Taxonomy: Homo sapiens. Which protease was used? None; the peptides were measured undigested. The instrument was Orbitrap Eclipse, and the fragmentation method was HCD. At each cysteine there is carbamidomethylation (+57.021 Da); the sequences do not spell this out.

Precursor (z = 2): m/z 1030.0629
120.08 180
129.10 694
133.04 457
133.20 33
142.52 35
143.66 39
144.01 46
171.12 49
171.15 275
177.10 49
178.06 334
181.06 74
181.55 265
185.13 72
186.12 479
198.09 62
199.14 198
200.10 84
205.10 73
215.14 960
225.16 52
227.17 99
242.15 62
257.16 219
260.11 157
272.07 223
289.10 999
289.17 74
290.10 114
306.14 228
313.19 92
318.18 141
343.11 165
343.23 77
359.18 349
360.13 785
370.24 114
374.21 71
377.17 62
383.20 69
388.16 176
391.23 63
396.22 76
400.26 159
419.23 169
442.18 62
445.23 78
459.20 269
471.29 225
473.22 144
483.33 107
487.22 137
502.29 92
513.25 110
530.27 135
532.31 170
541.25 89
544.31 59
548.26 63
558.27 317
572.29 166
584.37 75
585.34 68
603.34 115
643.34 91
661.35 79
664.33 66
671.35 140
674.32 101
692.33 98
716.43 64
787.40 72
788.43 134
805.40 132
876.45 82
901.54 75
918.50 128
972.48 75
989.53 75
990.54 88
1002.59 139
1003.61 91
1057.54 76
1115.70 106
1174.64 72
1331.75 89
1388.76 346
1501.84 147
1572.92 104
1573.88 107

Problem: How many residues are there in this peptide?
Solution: 20 amino acid residues.

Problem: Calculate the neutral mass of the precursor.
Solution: Take the m/z, subtract 1.00728, multiply what remains by 2, and you get 2058.111 Da.

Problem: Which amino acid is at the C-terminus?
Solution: Valine [V].

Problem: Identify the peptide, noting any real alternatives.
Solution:
1) VVCQALGSEITGFLLAGKPV, secure, 99%

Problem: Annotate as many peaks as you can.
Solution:
  215.14 y2
  343.23 y3
  400.26 y4
  471.29 y5
  584.37 y6
  901.54 y9
  1002.59 y10
  1331.75 y13
  1388.76 y14
  1501.84 y15
  1572.92 y16
  199.14 b2
  359.18 b3
  558.27 b5
  671.35 b6
  1057.54 b10
  541.25 b5-NH3
  171.15 a2
  257.16 int AGK
  306.14 int TGF
  318.18 int GFL
  370.24 int LAGK
  388.16 int VCQ
  459.20 int VCQA
  473.22 int CQAL
  120.08 immonium F
  133.04 immonium C(cam)

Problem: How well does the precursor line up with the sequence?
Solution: Theoretical m/z 1030.0665; mass error -3.4 ppm.

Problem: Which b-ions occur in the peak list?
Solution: b2, b3, b5, b6 and b10.

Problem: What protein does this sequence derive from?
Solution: Secretoglobin family 1D member 1 (SCGB1D1, O95968), residues 22 to 41.

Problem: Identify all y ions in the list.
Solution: y2, y3, y4, y5, y6, y9, y10, y13, y14, y15 and y16.